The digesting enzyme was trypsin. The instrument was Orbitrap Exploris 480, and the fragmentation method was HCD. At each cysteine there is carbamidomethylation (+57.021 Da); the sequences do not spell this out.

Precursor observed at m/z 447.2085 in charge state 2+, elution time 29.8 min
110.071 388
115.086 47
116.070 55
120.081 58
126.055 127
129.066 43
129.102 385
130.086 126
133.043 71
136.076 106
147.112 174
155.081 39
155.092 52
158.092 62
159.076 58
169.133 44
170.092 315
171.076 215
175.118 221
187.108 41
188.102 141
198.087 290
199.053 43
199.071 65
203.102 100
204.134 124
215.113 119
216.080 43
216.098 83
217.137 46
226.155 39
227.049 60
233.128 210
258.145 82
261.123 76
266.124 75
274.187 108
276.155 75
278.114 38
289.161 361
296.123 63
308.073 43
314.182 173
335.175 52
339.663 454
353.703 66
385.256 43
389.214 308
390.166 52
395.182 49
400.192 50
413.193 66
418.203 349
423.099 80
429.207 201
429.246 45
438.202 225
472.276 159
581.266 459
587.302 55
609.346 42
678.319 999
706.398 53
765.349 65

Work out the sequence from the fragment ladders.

The precursor at m/z 447.2085, charge 2+, has a neutral mass of 892.402 Da.

In the y series, reading runs from the C-terminus and begins at water plus a proton (19.018):
y1 175.118: +156.100 = R
y? 289.161: +114.043 = a mass that would fit N, or G + G
y? 418.203: +129.042 = E
y? 581.266: +163.063 = Y
y? 678.319: +97.053 = P
y? 765.349: +87.030 = S
Interval from the last y ion to the full peptide (MH+): 128.06 = Q

That gives QSPYE<114.043>R; these steps do not settle the rest.

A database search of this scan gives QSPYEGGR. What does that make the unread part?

GG weighs 114.043, for the gap of 114.043.
The whole peptide comes to 892.404 Da, against 892.402 measured.

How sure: very strong, 99%
Explained peaks:
m/z 136.076: immonium Y
m/z 158.092: y1-NH3
m/z 175.118: y1
m/z 188.102: a2
m/z 198.087: b2-H2O
m/z 199.071: b2-NH3
m/z 215.113: y2-NH3
m/z 216.098: b2
m/z 233.128: internal PY-CO
m/z 261.123: internal PY
m/z 289.161: y3
m/z 296.123: b3-NH3
m/z 339.663: y6^2
m/z 390.166: internal PYE
m/z 400.192: y4-H2O
m/z 418.203: y4
m/z 438.202: p-H2O^2
m/z 581.266: y5
m/z 678.319: y6
m/z 765.349: y7